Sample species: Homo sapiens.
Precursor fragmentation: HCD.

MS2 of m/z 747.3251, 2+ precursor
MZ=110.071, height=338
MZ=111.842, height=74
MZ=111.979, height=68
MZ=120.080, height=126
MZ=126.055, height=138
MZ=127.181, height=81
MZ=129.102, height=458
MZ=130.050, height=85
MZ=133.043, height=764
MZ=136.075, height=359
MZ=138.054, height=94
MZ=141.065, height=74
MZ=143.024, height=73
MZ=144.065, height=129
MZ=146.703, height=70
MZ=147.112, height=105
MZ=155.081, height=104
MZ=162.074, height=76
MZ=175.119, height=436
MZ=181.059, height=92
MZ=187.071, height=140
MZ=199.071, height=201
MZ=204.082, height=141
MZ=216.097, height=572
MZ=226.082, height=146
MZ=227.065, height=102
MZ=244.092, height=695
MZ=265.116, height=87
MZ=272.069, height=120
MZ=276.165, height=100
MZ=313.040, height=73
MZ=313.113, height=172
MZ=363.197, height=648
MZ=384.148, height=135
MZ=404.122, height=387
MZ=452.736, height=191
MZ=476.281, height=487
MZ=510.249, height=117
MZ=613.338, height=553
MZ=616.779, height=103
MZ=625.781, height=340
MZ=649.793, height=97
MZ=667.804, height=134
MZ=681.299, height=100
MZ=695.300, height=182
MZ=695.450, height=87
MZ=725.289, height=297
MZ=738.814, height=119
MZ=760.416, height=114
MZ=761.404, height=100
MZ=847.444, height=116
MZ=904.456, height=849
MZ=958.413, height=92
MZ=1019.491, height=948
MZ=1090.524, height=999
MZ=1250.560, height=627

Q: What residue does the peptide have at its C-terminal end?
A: R = arginine.

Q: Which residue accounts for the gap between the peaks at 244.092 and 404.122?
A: Between the peaks lies a gap of 160.030, matching cysteine (C) with carbamidomethylation, for which the residue mass is 160.031.

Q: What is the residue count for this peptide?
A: The peptide has 13 residues.

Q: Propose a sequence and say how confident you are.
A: NEC[+57.0215]ADGSFHLSTR - confident, 99%

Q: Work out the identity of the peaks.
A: 1090.524 = y10+, 1019.491 = y9+, 904.456 = y8+, 133.043 = immonium C(cam), 244.092 = b2+, 363.197 = y3+, 1250.560 = y11+, 216.097 = a2+, 613.338 = y5+, 476.281 = y4+, 175.119 = y1+, 404.122 = b3+, 625.781 = y11++, 110.071 = immonium H, 452.736 = y8++, 226.082 = b2-H2O+, 187.071 = internal AD, 120.080 = immonium F, 738.814 = p-NH3++, 510.249 = y9++, 847.444 = y7+, 760.416 = y6+, 616.779 = y11-H2O++, 227.065 = b2-NH3+, 681.299 = y12-H2O++, 276.165 = y2+

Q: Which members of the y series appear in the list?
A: y1, y2, y3, y4, y5, y6, y7, y8, y9, y10 and y11.